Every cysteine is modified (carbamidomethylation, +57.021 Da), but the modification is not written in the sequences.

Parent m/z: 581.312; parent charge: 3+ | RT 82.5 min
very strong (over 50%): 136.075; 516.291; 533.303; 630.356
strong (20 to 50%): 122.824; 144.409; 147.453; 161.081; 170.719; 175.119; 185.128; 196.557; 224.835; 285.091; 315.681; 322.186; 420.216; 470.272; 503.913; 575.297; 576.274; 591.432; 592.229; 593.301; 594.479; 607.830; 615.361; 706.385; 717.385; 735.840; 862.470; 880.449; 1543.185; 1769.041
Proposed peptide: QHDIVIVGYSPLGTSR 99%
Modifications: none
Share of listed intensity explained: 48%
Species: Sparus aurata
Matched peaks: 136.08 Imm-Y, 175.12 y1, 315.68 y6^2, 420.22 y4, 533.30 y5, 575.30 b5-18, 576.27 b5-17, 593.30 b5, 630.36 y6, 706.39 b6, 717.39 y7, 862.47 b8, 880.45 y8

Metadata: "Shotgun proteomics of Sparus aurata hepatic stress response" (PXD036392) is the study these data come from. The sample was sourced from Sparus aurata. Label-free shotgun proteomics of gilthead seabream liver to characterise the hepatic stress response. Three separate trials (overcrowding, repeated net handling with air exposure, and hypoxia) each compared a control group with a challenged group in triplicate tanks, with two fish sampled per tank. Sample details: material: liver; trial: overcrowding; time: 54 days. Proteins were digested with trypsin. Instrument = Q Exactive.